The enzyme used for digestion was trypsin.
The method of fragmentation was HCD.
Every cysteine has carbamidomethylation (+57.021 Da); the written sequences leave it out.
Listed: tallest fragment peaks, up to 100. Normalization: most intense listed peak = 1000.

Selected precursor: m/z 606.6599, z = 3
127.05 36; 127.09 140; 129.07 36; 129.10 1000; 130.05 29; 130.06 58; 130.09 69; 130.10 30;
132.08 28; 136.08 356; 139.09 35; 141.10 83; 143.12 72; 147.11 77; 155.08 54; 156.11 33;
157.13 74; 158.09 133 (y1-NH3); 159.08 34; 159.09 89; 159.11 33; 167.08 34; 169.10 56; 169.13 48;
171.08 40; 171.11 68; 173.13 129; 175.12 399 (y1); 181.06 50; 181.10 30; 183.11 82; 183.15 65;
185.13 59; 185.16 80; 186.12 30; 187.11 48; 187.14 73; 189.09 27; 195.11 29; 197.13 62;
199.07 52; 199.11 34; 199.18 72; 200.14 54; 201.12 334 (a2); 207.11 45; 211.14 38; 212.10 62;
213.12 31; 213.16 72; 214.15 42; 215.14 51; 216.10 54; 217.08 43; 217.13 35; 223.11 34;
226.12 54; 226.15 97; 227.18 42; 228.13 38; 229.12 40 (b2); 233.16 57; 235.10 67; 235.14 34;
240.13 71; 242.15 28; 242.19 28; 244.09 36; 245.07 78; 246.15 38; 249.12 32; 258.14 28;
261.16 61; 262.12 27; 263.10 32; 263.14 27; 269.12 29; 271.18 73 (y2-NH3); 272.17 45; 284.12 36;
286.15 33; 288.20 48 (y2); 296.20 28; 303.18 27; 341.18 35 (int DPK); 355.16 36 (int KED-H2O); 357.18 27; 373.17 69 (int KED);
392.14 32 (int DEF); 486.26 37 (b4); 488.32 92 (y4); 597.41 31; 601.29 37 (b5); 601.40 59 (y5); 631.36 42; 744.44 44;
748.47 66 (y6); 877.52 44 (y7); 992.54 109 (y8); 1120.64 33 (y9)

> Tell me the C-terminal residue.
Arginine (R)

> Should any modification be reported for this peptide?
No, none to report.

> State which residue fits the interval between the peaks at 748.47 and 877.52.
The gap comes to 129.05. The residue that fits is glutamate (E), residue mass 129.04.

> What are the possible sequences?
DLKEDPKDEFLSLLR [secure, 99%]